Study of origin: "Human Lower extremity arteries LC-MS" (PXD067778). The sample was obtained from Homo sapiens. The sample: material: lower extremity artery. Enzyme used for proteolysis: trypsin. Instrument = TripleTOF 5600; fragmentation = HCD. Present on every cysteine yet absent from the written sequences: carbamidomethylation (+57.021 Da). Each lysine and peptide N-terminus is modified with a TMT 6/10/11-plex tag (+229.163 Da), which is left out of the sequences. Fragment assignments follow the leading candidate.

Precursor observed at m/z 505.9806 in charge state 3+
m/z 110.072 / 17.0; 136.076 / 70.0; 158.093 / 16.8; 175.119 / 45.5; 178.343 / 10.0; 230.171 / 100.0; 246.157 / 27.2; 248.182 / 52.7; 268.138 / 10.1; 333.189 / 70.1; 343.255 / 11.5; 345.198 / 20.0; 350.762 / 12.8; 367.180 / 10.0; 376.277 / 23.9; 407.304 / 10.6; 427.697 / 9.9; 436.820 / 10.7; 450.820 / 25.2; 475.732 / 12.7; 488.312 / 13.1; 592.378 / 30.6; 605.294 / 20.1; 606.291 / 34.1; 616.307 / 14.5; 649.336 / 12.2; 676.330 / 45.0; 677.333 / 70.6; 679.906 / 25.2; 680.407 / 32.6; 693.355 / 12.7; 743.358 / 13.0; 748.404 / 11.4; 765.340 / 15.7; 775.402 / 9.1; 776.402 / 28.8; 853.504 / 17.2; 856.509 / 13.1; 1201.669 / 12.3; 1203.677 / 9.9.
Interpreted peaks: 175.12 (y1), 333.19 (y3), 616.31 (y6), 343.26 (b1), 350.76 (b2(2+)), 407.30 (b3(2+)), 450.82 (b4(2+)), 592.38 (b7(2+)), 158.09 (y1-17), 230.17 (whole tag)
Putative peptide: LKLSPADGTR
Reliability: almost certain, 99%
Runners-up: n/a
PTMs: only the fixed ones; Molecular formula: C61[13C]8H120N16[15N]2O19; Error: +0.9 ppm; Cleavages seen: 6 of 9; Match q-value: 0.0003; Source protein: Collagen alpha-1(XII) chain (COL12A1, Q99715); Observed mass: 1514.920 Da